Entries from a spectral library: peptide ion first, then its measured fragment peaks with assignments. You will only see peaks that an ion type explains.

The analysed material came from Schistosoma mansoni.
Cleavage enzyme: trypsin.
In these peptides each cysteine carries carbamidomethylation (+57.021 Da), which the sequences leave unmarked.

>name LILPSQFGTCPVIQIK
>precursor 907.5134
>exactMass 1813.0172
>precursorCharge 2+
m/z,abundance,annotation
199.180,100,a2
227.175,87,b2
697.462,62,y6
129.102,49,y1-H2O
794.420,47,y14²⁺
1015.563,45,y9
1162.635,43,y10
130.086,36,y1-NH3
147.113,29,y1
501.342,27,y4
371.229,25,y3-NH3
260.197,22,y2
1474.761,19,y13
857.485,19,y7
Probability: 99%